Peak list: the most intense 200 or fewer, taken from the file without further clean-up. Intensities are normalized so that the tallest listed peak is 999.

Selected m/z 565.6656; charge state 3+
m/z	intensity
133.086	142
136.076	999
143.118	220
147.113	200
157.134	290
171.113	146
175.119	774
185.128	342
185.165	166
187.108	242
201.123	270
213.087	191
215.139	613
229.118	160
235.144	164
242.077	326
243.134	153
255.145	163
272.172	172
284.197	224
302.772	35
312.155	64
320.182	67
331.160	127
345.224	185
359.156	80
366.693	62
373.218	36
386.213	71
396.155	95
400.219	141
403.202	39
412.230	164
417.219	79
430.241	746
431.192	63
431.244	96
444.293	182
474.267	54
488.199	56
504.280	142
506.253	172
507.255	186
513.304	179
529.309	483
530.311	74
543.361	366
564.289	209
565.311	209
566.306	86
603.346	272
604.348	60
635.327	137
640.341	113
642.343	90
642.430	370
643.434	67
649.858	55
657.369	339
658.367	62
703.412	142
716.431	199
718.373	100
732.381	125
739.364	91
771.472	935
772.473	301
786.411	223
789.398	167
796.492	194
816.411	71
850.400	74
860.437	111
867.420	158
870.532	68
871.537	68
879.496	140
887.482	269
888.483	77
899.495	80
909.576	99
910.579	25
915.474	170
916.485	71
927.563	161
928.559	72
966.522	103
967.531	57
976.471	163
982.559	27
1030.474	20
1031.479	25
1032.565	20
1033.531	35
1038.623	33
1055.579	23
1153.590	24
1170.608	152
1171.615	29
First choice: IAVLKDGVLQ[+0.9840]QVGTPR (secure, 99%)
Modified residues: deamidation on Q10; Calculated mass: 1693.9727 Da; Precursor mass error: +1.4 ppm; Explained intensity: 32%; Cleavages seen: 13 of 15; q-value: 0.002; Order taken from the database: I1-A2, G7-V8
Marked peaks: a2 = 157.134, y1 = 175.119, b2 = 185.128, y2-NH3 = 255.145, y2 = 272.172, b3 = 284.197, y6-H2O^2 = 320.182, y3 = 373.218, KDGV internal = 400.219, y4-H2O = 412.230, y4 = 430.241, y4 iso1 = 431.244, y5 = 529.309, y5 iso1 = 530.311, y6-NH3 = 640.341, y12^2 = 649.858, y6 = 657.369, y6 iso1 = 658.367, b14-H2O^2 = 703.412, y7 = 786.411, b8 = 796.492, y8 = 899.495, b9 = 909.576, b9 iso1 = 910.579, b10 = 1038.623, y10 = 1055.579, y11-NH3 = 1153.590, y11 = 1170.608, y11 iso1 = 1171.615

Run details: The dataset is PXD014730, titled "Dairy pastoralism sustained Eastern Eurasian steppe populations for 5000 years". Sample details: organism: Homo sapiens (ancient); material: dental calculus; extract: demineralized, SP3 protein extraction. enzyme=trypsin. Spectrometer: Q Exactive.